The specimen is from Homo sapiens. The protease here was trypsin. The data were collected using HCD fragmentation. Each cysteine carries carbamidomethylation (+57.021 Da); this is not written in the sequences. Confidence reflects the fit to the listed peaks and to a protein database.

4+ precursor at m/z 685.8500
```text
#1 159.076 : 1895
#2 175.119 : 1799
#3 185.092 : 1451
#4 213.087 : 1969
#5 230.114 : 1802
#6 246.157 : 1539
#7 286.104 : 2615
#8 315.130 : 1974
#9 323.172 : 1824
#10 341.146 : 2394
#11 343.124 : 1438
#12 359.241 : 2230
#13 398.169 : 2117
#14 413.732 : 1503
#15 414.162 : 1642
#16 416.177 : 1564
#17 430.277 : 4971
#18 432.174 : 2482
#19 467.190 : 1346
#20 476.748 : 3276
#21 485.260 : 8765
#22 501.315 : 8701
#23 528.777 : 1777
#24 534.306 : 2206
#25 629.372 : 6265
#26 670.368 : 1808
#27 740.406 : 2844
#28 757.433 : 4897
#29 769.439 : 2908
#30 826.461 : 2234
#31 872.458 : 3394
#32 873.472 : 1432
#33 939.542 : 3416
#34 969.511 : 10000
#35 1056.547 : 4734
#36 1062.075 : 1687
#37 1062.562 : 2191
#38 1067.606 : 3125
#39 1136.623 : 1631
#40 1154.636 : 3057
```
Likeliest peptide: DSTGAADPPQPHIVGIQSPDQQAALAR
Confidence: strong
Other candidates: nothing close
Modifications: none | Formula: C116H186N36O41 | Error: +4.8 ppm | Explained intensity: 76% | Protein's organism: Homo sapiens | Observed mass: 2739.371 Da | Order taken from the database: D1-A5, A6-D7, P8-Q17
Peak identities: 969.511 y9; 485.260 y9(2+); 501.315 y5; 629.372 y6; 430.277 y4; 757.433 y7; 1056.547 y10; 872.458 y8; 476.748 y9-17(2+); 740.406 y7-17; 286.104 b3-18; 432.174 b5; 341.146 internal-PDQ; 359.241 y3; 315.130 internal-GAAD; 213.087 internal-DP; 159.076 internal-TG; 323.172 internal-PPQ; 670.368 internal-PPQPHI; 230.114 internal-TGA; 175.119 y1; 528.777 y10(2+); 1062.075 y20(2+); 414.162 b5-18; 246.157 y2; 185.092 internal-SP; 343.124 b4-18